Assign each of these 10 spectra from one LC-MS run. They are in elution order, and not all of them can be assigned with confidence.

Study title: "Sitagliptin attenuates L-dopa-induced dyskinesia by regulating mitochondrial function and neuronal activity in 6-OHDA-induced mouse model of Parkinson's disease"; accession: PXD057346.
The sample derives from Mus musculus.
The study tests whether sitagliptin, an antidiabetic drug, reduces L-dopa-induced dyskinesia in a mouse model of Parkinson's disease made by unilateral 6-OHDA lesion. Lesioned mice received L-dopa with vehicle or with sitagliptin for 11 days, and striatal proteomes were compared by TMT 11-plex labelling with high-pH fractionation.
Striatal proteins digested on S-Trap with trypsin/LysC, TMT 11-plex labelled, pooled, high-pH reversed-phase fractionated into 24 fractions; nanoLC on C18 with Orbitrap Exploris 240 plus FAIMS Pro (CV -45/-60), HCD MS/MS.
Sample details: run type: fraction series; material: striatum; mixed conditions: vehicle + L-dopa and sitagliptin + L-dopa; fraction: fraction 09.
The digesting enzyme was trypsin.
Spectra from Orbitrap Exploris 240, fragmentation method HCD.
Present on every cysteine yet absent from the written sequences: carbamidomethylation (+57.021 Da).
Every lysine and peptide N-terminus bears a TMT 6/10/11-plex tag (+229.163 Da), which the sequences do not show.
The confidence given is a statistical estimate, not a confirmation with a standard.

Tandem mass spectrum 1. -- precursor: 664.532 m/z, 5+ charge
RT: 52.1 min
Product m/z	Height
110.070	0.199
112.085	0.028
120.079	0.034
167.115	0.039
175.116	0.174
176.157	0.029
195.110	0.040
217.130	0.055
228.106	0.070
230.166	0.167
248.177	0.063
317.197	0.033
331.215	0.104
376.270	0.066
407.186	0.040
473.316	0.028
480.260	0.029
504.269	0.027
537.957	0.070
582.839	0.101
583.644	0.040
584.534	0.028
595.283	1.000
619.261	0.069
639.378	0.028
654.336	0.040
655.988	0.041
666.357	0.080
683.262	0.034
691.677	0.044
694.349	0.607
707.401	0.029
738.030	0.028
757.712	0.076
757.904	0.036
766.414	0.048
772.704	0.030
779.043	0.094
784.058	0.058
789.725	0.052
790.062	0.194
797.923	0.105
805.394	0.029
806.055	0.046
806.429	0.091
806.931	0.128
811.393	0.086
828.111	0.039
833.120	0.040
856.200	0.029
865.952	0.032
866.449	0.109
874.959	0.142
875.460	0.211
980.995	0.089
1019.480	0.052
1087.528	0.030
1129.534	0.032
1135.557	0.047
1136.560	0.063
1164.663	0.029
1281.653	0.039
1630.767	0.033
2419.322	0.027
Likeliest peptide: SYDVPPPPM[Oxidation]EPDHPFYSNISKDRR
Match probability: 0.90
Protein match: Phosphoglycerate mutase 1 (Pgam1, Q9DBJ1); Position in protein: 118-141; Precursor neutral mass: 3317.624 Da
Interpreted peaks:
595.283: b3
694.349: b4
875.460: y12²⁺ isotope
110.070: imm(H)
175.116: y1
230.166: cleaved tag
874.959: y12²⁺
806.931: y11²⁺ isotope
866.449: y12-NH3²⁺
797.923: y11-NH3²⁺
331.215: y2
806.429: y11²⁺
980.995: y14²⁺
666.357: a4
537.957: y11³⁺
654.336: y14³⁺
195.110: PP internal
583.644: y12³⁺
167.115: PP-CO internal
757.904: y10²⁺
120.079: imm(F)
683.262: PPM[Oxidation]EPD internal
317.197: b1
865.952: y12-H2O²⁺
480.260: b2
112.085: imm(R-NH3)

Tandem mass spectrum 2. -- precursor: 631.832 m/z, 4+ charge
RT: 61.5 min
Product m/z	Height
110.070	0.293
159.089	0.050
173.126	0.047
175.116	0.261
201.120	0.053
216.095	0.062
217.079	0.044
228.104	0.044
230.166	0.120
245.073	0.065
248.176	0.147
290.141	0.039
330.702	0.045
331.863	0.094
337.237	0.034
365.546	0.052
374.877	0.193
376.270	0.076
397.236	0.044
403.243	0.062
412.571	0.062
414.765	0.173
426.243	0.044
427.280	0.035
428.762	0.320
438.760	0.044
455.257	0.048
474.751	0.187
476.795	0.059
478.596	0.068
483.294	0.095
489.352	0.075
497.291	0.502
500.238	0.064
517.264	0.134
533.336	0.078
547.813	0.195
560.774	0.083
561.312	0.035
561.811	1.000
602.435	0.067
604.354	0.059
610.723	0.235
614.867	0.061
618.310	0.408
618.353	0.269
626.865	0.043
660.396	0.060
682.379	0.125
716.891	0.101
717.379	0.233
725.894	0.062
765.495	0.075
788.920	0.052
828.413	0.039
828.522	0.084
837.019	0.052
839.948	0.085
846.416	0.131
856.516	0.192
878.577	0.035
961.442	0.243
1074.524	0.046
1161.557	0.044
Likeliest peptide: NFRVSDGDWICPDKK
Match probability: 0.40
Precursor neutral mass: 2523.299 Da
Interpreted peaks:
474.751: b6²⁺
560.774: b8²⁺
376.270: y1
788.920: y9²⁺
159.089: imm(W)

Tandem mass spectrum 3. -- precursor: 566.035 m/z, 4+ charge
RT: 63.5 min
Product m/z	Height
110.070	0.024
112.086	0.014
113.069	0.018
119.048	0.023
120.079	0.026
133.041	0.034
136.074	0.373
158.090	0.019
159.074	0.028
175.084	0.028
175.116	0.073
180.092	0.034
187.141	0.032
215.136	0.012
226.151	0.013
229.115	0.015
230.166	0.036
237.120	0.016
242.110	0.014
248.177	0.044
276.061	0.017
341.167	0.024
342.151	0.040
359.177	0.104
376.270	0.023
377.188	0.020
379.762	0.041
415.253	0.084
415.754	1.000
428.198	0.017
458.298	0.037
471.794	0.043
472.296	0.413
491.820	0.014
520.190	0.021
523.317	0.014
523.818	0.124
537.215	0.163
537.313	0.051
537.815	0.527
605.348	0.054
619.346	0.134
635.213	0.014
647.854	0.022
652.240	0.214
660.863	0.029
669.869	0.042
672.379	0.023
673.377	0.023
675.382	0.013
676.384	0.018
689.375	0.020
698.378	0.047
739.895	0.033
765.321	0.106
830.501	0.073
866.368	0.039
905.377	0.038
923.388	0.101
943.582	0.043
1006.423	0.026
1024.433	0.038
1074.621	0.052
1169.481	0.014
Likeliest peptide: KGADIMYTGTLDCW[Oxidation]R
Match probability: 0.95
Protein match: ADP/ATP translocase 1 (Slc25a4, P48962); Position in protein: 245-259; Precursor neutral mass: 2260.111 Da
Interpreted peaks:
415.754: b4²⁺
537.815: b6²⁺
472.296: b5²⁺
136.074: imm(Y)
652.240: y4
537.215: y3
619.346: b7²⁺
765.321: y5
359.177: y2-H2O
923.388: y7
175.116: y1
830.501: b4
1074.621: b6
698.378: b9²⁺
943.582: b5
669.869: b8²⁺
866.368: y6
1024.433: y8
905.377: y7-H2O
230.166: cleaved tag
133.041: imm(C(cam))
739.895: b10-H2O²⁺
187.141: TL-CO internal
660.863: b8-H2O²⁺
159.074: TG internal
1006.423: y8-H2O
520.190: y3-NH3
377.188: y2
689.375: b9-H2O²⁺
158.090: y1-NH3
276.061: DC internal
229.115: DI internal
112.086: imm(R-NH3)
635.213: y4-NH3
1169.481: y9-H2O
215.136: TL internal

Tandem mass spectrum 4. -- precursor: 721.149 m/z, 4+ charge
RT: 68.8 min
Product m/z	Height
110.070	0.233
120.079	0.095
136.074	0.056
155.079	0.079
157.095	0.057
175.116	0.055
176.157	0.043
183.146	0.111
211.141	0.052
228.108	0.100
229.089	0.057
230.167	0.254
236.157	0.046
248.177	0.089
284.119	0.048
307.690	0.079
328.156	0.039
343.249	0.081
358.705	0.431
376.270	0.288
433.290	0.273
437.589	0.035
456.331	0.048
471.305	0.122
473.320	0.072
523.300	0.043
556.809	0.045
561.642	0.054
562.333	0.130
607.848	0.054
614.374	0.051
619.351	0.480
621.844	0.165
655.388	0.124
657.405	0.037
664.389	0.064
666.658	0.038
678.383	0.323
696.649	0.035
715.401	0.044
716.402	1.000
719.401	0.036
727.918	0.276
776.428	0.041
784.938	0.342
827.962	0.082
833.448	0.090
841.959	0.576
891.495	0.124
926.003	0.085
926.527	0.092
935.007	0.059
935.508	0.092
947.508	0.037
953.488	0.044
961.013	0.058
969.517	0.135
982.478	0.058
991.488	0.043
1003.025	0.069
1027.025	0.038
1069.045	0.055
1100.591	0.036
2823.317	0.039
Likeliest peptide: LISEARQNTLVNNVSSPLPGEGK
Match probability: 0.99
Protein match: Ras-related protein Rab-30 (Rab30, Q923S9); Position in protein: 170-192; Precursor neutral mass: 2880.567 Da
Interpreted peaks:
716.402: y5
841.959: b13²⁺
619.351: y4
358.705: y5²⁺
784.938: b12²⁺
678.383: b10²⁺
376.270: y1
727.918: b11²⁺
433.290: y2
230.167: cleaved tag
621.844: b9²⁺
969.517: b16-H2O²⁺
562.333: y3
891.495: b14²⁺
183.146: PL-CO internal
926.527: y7
935.508: b15²⁺ isotope
833.448: b13-NH3²⁺
926.003: b15-H2O²⁺
343.249: b1
155.079: PG internal
935.007: b15²⁺
229.089: NN internal
211.141: PL internal
284.119: PGE internal
456.331: b2
776.428: b12-NH3²⁺
328.156: VNN internal
719.401: b11-NH3²⁺
1100.591: y9

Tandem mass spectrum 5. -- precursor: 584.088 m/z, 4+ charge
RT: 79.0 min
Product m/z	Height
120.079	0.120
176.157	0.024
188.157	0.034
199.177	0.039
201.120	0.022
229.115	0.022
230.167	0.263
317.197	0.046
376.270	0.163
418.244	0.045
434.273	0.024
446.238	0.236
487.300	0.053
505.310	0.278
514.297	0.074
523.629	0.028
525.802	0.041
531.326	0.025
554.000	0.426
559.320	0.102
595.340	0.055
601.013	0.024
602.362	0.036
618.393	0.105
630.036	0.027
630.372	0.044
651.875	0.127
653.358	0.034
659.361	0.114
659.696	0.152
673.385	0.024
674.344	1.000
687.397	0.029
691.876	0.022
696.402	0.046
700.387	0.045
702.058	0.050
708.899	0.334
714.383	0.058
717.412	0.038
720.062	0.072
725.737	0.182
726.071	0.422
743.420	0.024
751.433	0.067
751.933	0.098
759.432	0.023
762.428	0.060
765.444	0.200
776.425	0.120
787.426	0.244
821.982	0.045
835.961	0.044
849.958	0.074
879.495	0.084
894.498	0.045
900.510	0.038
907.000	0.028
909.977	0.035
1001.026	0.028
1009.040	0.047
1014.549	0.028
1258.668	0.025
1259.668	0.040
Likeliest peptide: SEIDLLNIRREFIEK
Match probability: 0.99
Protein match: Annexin A6 (Anxa6, P14824); Position in protein: 630-644; Precursor neutral mass: 2332.323 Da
Interpreted peaks:
674.344: b4
554.000: y11³⁺
708.899: y9-NH3²⁺
505.310: y2
230.167: cleaved tag
787.426: b5
446.238: b2
765.444: y10-NH3²⁺
376.270: y1
651.875: y8-NH3²⁺
120.079: imm(F)
776.425: b11-NH3²⁺
618.393: y3
559.320: b3
879.495: y12-NH3²⁺
849.958: b12-NH3²⁺
595.340: y7-NH3²⁺
487.300: y2-H2O
317.197: b1
418.244: a2
821.982: y11-NH3²⁺
894.498: y5
630.372: y13³⁺ isotope
525.802: y6²⁺
900.510: b6
717.412: y9²⁺
653.358: b14³⁺
1014.549: b7
523.629: b11³⁺
630.036: y13³⁺
531.326: a3
759.432: a5
201.120: ID-CO internal
229.115: ID internal

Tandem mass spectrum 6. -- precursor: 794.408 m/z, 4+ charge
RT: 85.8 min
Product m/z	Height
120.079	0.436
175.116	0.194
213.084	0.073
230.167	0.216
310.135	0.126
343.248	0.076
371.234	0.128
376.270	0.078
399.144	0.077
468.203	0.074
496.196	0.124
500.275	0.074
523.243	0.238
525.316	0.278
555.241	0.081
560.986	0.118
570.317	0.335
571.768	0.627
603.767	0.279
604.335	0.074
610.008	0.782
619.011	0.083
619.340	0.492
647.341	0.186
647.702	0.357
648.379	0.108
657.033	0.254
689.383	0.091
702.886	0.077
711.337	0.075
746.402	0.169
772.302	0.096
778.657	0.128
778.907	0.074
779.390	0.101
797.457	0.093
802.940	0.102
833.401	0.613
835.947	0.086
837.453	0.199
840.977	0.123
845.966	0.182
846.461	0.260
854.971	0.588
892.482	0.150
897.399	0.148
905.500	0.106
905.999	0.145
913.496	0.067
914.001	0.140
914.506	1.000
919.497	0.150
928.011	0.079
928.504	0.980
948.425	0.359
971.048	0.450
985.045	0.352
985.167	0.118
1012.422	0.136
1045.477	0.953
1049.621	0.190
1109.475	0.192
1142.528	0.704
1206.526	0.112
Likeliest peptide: LSKFDSERSISFIPPDGEFELM[Oxidation]R
Match probability: 0.90
Protein match: AP-2 complex subunit mu (Ap2m1, P84091); Position in protein: 254-276; Precursor neutral mass: 3173.603 Da
Interpreted peaks:
928.504: b12²⁺
1045.477: y9-CH4SO
1142.528: y10-CH4SO
571.768: y10-CH4SO²⁺
833.401: y7-CH4SO
854.971: b11²⁺
619.340: b12³⁺
120.079: imm(F)
948.425: y8-CH4SO
985.045: b13²⁺
570.317: b11³⁺
603.767: y10²⁺
525.316: b5²⁺
846.461: b11-NH3²⁺
657.033: b13³⁺
523.243: y9-CH4SO²⁺
230.167: cleaved tag
175.116: y1
1109.475: y9
1049.621: b5
647.341: y5-CH4SO
845.966: b11-H2O²⁺
746.402: b9-NH3²⁺
919.497: b12-H2O²⁺
897.399: y7
1012.422: y8
371.234: y3-CH4SO
310.135: PPD internal
496.196: PPDGE internal
1206.526: y10
802.940: b10-NH3²⁺
689.383: b14³⁺
555.241: y9²⁺
702.886: b8-NH3²⁺
399.144: PDGE internal
343.248: b1
711.337: y5
500.275: y4-CH4SO
213.084: PD internal

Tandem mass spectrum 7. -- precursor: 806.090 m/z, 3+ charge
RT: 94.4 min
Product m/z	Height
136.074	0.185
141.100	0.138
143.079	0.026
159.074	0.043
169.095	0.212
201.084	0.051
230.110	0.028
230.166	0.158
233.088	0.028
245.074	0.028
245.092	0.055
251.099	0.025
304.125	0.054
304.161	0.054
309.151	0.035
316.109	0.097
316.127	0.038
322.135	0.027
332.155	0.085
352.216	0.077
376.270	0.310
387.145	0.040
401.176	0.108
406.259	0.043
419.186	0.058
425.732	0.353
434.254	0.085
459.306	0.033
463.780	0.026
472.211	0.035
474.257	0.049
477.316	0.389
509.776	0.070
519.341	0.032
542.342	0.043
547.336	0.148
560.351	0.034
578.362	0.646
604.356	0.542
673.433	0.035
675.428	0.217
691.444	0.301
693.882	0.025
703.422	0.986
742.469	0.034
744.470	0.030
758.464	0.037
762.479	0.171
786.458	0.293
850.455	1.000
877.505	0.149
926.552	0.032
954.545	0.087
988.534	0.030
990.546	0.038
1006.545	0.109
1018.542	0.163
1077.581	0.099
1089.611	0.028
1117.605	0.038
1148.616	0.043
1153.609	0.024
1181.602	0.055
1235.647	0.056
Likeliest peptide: GFLGVM[Oxidation]PAYSAAEDALTTK
Match probability: 0.99
Protein match: Ketimine reductase mu-crystallin (Crym, O54983); Position in protein: 57-75; Precursor neutral mass: 2415.248 Da
Interpreted peaks:
850.455: b6
703.422: b5
578.362: y3
604.356: b4
477.316: y2
376.270: y1
691.444: y4
786.458: b6-CH4SO
675.428: a5
169.095: PA internal
136.074: imm(Y)
762.479: y5
1018.542: b8
230.166: cleaved tag
877.505: y6
547.336: b3
141.100: PA-CO internal
1006.545: y7
401.176: GVM[Oxidation]P internal
1077.581: y8
316.109: AED internal
954.545: b8-CH4SO
434.254: b2
332.155: PAY internal
419.186: PAYS internal
1235.647: y10
245.092: M[Oxidation]P internal
1181.602: b9
304.125: GVM[Oxidation] internal
201.084: AE internal
159.074: SA internal
1148.616: y9
406.259: a2
387.145: AAED internal
316.127: M[Oxidation]PA internal
1117.605: b9-CH4SO
990.546: a8
673.433: y4-H2O
560.351: y3-H2O
459.306: y2-H2O
519.341: a3
988.534: y7-H2O
744.470: y5-H2O
245.074: ED internal
233.088: YS-H2O internal
230.110: SAA internal
322.135: AYS internal
143.079: AA internal
251.099: YS internal
1153.609: a9

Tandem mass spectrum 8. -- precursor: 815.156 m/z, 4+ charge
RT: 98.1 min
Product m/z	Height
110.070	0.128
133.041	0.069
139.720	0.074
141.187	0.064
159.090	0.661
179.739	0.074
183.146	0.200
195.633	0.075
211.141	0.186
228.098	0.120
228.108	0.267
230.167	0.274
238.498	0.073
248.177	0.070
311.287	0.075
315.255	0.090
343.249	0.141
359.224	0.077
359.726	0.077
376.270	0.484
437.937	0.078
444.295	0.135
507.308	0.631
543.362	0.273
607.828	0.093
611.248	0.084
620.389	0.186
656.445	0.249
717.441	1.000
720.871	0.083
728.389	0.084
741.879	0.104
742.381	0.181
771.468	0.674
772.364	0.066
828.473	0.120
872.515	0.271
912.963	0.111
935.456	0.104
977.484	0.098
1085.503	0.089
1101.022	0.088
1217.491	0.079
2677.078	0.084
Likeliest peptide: LTVIDTPGFGDHINNENCWQPIMK
Match probability: 0.90
Protein match: Septin-9 (Septin9, Q80UG5); Position in protein: 356-379; Precursor neutral mass: 3256.595 Da
Interpreted peaks:
717.441: y4
771.468: b5
159.090: imm(W)
507.308: y2
376.270: y1
230.167: cleaved tag
543.362: b3
872.515: b6
656.445: b4
183.146: PI-CO internal
211.141: PI internal
620.389: y3
742.381: b12²⁺ isotope
343.249: b1
444.295: b2
110.070: imm(H)
828.473: y5-NH3
741.879: b12²⁺
315.255: a1
611.248: PGFGDH internal
359.224: y4²⁺
133.041: imm(C(cam))

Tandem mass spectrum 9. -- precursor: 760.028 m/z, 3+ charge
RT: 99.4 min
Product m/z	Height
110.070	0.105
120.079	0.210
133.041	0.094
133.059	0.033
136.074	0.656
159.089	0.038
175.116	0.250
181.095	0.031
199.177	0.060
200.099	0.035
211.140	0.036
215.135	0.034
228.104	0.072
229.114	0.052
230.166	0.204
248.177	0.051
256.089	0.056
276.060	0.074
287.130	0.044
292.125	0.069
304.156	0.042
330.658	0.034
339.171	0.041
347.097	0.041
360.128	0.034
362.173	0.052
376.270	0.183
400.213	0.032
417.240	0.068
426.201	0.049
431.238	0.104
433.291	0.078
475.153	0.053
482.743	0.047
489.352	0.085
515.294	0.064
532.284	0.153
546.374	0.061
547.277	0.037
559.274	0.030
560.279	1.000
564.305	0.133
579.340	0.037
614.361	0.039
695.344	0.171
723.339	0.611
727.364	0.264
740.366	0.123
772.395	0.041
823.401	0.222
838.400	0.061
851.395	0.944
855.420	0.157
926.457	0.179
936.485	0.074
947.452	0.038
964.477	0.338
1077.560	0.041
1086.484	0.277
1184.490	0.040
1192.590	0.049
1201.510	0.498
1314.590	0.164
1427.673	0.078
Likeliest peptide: SNEYQLIDCAQYFLER
Match probability: 0.99
Protein match: Guanine nucleotide-binding protein G(olf) subunit alpha (Gnal, Q8CGK7); Position in protein: 153-168; Precursor neutral mass: 2277.062 Da
Interpreted peaks:
560.279: b3
851.395: b5
136.074: imm(Y)
723.339: b4
1201.510: y9
964.477: b6
1086.484: y8
727.364: y5
175.116: y1
823.401: a5
120.079: imm(F)
230.166: cleaved tag
926.457: y7
695.344: a4
1314.590: y10
855.420: y6
532.284: a3
564.305: y4
431.238: b2
133.041: imm(C(cam))
1427.673: y11
276.060: DC internal
936.485: a6
292.125: YQ internal
417.240: y3
838.400: y6-NH3
475.153: DCAQ internal
229.114: ID internal
1192.590: b8
287.130: y2-NH3
304.156: y2
347.097: DCA internal
1077.560: b7
1184.490: y9-NH3
947.452: b6-NH3
547.277: y4-NH3
200.099: AQ internal
360.128: CAQ internal
400.213: y3-NH3

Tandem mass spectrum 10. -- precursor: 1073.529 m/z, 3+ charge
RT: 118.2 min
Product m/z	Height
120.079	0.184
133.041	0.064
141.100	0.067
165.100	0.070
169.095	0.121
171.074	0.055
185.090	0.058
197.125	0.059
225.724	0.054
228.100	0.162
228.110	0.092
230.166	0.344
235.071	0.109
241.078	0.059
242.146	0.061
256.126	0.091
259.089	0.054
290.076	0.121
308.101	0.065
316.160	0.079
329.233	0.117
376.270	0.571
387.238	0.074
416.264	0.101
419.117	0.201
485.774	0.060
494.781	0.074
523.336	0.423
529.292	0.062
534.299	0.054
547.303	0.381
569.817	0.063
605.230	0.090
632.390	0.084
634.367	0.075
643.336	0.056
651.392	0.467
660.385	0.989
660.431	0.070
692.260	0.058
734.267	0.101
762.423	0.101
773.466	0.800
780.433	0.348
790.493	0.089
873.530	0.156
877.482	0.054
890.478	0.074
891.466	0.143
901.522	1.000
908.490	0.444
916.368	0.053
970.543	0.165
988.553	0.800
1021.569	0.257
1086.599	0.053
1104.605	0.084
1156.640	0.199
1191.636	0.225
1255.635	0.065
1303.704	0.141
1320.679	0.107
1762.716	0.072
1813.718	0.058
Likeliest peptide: VSMILQSPAFCEELESM[Oxidation]IQEQFK
Match probability: 0.99
Protein match: Alpha-adducin (Add1, Q9QYC0); Position in protein: 58-80; Precursor neutral mass: 3217.565 Da
Interpreted peaks:
901.522: b6
660.385: b4
988.553: b7
773.466: b5
376.270: y1
651.392: y3
908.490: y5
523.336: y2
547.303: b3
780.433: y4
230.166: cleaved tag
1021.569: y6
1191.636: y8-CH4SO
419.117: CEE internal
1156.640: b9
120.079: imm(F)
970.543: b7-H2O
873.530: a6
891.466: y5-NH3
1303.704: b10
169.095: PA internal
290.076: CE internal
329.233: b1
235.071: SM[Oxidation] internal
1320.679: y9-CH4SO
734.267: PAFCEE internal
416.264: b2
762.423: y4-H2O
256.126: SPA internal
605.230: PAFCE internal
1104.605: y7-CH4SO
632.390: a4
316.160: PAF internal
634.367: y3-NH3
890.478: y5-H2O
141.100: PA-CO internal
1255.635: y8
308.101: FC internal
133.041: imm(C(cam))
529.292: b3-H2O
242.146: LQ internal
241.078: EE-H2O internal
185.090: SP internal
259.089: EE internal